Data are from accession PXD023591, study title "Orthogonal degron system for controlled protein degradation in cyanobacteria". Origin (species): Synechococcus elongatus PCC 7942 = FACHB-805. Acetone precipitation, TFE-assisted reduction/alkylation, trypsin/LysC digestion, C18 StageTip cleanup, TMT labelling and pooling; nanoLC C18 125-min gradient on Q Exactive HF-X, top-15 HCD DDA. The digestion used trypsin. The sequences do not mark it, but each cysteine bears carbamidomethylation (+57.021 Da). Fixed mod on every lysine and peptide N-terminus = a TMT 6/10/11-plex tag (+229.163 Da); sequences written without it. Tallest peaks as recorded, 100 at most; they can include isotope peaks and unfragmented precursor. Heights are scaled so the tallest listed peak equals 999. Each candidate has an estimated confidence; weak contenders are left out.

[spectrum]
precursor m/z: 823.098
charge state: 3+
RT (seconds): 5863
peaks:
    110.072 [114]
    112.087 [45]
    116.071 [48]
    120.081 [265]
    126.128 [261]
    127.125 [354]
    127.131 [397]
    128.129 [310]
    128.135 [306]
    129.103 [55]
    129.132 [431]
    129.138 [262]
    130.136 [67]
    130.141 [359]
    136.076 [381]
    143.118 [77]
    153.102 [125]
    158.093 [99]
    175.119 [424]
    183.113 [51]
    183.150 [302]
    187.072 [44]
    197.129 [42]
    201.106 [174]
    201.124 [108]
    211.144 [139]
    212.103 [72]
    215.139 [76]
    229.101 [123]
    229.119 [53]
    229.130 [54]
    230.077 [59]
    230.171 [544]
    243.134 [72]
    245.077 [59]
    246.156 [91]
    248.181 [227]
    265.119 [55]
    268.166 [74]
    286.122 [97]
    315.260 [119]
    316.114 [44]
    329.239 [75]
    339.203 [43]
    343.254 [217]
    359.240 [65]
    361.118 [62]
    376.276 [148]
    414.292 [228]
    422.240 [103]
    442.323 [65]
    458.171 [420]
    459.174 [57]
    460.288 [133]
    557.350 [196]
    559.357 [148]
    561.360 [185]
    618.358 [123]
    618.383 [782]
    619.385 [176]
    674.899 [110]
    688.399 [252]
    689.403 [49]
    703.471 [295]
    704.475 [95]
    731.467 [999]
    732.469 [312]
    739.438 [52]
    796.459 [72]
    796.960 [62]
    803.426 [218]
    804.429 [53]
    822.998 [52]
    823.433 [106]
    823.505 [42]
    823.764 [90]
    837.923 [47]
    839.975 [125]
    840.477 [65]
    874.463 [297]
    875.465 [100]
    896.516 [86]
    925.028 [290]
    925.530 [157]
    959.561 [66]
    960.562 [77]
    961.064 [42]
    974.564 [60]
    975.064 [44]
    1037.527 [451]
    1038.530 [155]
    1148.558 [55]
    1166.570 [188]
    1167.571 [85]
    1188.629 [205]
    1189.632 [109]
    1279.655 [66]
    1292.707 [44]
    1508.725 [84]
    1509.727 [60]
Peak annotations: 175.119 [y_1 +R]; 246.156 [y_2 +A]; 359.240 [y_3 +L]; 460.288 [y_4 +T]; 559.357 [y_5 +V]; 688.399 [y_6 +E]; 803.426 [y_7 +D]; 874.463 [y_8 +A]; 1037.527 [y_9 +Y]; 1166.570 [y_10 +E]; 1279.655 [y_11 +L]; 1508.725 [y_14 +GGD]; 343.254 [b_1 +I]; 414.292 [b_2 +A]; 561.360 [b_3 +F]; 618.383 [b_4 +G]; 731.467 [b_5 +L]; 959.561 [b_7 +PM]; 1188.629 [b_10 +GGD]; 158.093 [y_1-NH3]; 229.130 [y_2-NH3]; 1148.558 [y_10-H2O]; 315.260 [a_1]; 703.471 [a_5]; 183.113 [int VT-H2O]; 183.150 [int LP-CO]; 187.072 [int AD]; 197.129 [int TL-H2O]; 201.106 [int PM-CO]; 201.124 [int VT]; 211.144 [int LP]; 215.139 [int TL]; 229.101 [int PM]; 229.119 [int DL]; 230.077 [int GGD]; 243.134 [int LE]; 245.077 [int DE]; 268.166 [int GLP]; 286.122 [int PMG]; 316.114 [int ADE]; 361.118 [int MGGD]; 458.171 [int PMGGD]; 112.087 [Imm-R-NH3]; 120.081 [Imm-F]; 136.076 [Imm-Y]; 230.171 [tag ion]; 126.128 [reporter ion]; 127.125 [reporter ion]; 127.131 [reporter ion]; 128.129 [reporter ion]; 128.135 [reporter ion]; 129.132 [reporter ion]; 129.138 [reporter ion]; 130.136 [reporter ion]; 130.141 [reporter ion]; 459.174 [int PMGGD iso1]; 619.385 [b_4 iso1]; 689.403 [y_6 iso1]; 704.475 [a_5 iso1]; 732.469 [b_5 iso1]; 804.429 [y_7 iso1]; 875.465 [y_8 iso1]; 960.562 [b_7 iso1]; 1038.530 [y_9 iso1]; 1167.571 [y_10 iso1]; 1189.632 [b_10 iso1]; 1509.727 [y_14 iso1]
Shortlist: {"IAFGLPMGGDLEYADEVTLAR": "almost certain, 99%"}
Modified residues: only the fixed ones
Formula: C108[13C]4H176N25[15N]O34S
Calculated mass: 2466.2668 Da
Intensity explained: 81%
Bonds covered: 17 of 20
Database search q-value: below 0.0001
Source protein: Recombination protein RecR (recR, Q31NH0)
Taxon: Synechococcus elongatus
Order not shown by the fragments: P6-M7, G8-D10